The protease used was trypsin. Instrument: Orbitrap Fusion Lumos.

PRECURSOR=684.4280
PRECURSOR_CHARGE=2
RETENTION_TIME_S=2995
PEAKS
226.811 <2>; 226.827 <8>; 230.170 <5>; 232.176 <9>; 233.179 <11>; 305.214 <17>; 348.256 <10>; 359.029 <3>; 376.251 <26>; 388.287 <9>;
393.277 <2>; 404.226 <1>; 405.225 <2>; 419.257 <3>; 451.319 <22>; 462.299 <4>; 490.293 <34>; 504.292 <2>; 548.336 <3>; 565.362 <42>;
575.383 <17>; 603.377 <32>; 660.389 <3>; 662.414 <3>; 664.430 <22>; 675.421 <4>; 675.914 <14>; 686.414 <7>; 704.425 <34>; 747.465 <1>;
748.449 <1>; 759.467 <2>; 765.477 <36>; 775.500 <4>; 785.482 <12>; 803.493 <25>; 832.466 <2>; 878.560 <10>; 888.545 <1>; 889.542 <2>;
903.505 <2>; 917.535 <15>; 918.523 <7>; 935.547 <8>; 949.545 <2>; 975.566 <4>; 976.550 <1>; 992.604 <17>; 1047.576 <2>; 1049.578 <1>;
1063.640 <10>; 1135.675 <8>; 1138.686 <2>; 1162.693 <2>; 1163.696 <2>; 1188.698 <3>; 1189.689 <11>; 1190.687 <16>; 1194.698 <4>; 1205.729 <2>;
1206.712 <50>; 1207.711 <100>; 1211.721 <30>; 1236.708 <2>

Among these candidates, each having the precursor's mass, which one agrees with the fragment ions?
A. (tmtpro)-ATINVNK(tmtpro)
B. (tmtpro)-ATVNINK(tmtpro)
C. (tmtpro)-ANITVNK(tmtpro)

The answer is C. Count of matched b and y ions: 8 for A, 6 for B and 12 for C.

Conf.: 0.99
Assigned peaks:
305.214	intact tag
348.256	a1
376.251	b1
451.319	y1
462.299	a2
490.293	b2
548.336	y2-NH3
565.362	y2
575.383	a3
603.377	b3
664.430	y3
675.421	parent-H2O(2+)
675.914	parent-NH3(2+)
686.414	b4-H2O
704.425	b4
747.465	y4-H2O
748.449	y4-NH3
765.477	y4
775.500	a5
785.482	b5-H2O
803.493	b5
878.560	y5
889.542	a6
917.535	b6
992.604	y6